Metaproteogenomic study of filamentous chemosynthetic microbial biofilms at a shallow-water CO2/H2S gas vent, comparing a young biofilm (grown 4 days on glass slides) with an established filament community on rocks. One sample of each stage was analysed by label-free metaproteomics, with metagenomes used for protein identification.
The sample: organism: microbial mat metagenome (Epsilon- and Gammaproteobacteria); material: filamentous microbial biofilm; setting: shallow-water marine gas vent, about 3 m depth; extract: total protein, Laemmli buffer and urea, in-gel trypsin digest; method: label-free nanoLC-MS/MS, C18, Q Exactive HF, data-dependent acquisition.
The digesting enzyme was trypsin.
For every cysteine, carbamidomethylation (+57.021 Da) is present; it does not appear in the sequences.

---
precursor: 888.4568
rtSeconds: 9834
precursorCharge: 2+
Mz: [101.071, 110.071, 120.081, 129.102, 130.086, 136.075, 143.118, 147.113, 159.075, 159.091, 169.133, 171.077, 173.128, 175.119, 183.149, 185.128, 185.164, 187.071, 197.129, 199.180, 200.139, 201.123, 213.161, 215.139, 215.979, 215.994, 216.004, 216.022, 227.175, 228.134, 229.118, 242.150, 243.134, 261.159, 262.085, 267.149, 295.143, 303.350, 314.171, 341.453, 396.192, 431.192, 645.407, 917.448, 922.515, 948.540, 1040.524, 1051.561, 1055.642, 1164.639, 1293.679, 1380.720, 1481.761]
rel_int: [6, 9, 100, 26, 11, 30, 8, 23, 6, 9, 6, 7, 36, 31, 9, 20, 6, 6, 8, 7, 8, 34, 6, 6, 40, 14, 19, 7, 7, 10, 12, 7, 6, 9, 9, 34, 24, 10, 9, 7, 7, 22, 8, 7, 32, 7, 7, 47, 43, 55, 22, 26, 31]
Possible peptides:
#1 FFTSELENYLLMLR | confident, 99%
Chemical formula: C83H126N18O23S
Calculated monoisotopic mass: 1774.8964 Da
Precursor error: +1.5 ppm
Bonds covered: 8 of 13
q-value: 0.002
Residues whose order the peaks leave open: N8-Y9, L10-L13
Peak annotations: 120.081 Imm-F, 136.075 Imm-Y, 175.119 y1, 199.180 internal LL-CO, 215.139 internal EL-CO, 227.175 internal LL, 243.134 internal EL, 267.149 a2, 295.143 b2, 396.192 b3, 645.407 y5, 922.515 y7, 1051.561 y8, 1164.639 y9, 1293.679 y10, 1380.720 y11, 1481.761 y12